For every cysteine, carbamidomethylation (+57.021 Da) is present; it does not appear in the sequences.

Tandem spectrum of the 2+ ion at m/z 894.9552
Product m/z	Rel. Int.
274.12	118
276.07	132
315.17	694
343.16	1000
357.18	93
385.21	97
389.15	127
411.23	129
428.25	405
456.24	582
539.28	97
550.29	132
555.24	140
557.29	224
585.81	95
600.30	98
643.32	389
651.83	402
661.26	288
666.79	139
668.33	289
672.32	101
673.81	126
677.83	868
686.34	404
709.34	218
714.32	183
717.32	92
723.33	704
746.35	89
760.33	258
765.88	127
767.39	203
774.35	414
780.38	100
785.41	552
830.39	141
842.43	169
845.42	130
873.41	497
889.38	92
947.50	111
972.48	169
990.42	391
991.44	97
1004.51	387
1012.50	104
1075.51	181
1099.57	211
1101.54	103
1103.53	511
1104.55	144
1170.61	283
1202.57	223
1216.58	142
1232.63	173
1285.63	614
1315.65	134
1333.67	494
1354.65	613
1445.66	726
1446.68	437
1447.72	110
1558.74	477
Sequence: AGDVITEVGKEADCIVL
Probability: 0.99
Could also be: -
Chemical formula: C76H129N19O28S
Calculated mass: 1787.8975 Da
Mass error: -0.9 ppm
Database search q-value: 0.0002
Protein: Cyclic nucleotide-binding domain protein (MXAN_6248, Q1CYZ6)
Precursor neutral mass: 1787.896 Da
Peptide ends: one end was not made by the enzyme
Order not fixed by the main ion series: A1-V4, K10-E11, V16-L17
Ion assignments: 947.50 y(8); 1004.51 y(9); 1232.63 y(11); 1333.67 y(12); 343.16 b(4); 456.24 b(5); 557.29 b(6); 686.34 b(7); 785.41 b(8); 842.43 b(9); 1099.57 b(11); 550.29 b(11)(2+); 1170.61 b(12); 585.81 b(12)(2+); 1285.63 b(13); 643.32 b(13)(2+); 1445.66 b(14); 723.33 b(14)(2+); 1558.74 b(15); 1315.65 y(12)-H2O; 539.28 b(6)-H2O; 668.33 b(7)-H2O; 767.39 b(8)-H2O; 714.32 b(14)-H2O(2+); 315.17 a(4); 428.25 a(5); 274.12 CI internal; 276.07 DC internal; 385.21 GDVI internal; 389.15 DCI internal

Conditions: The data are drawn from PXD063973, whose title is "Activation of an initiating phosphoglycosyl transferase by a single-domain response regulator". The sample comes from Myxococcus xanthus DK 1622. Sample conditions: strain: DK1622 background; material: cells. Enzyme used for proteolysis: trypsin. The instrument was Orbitrap Exploris 480, and the fragmentation method was HCD.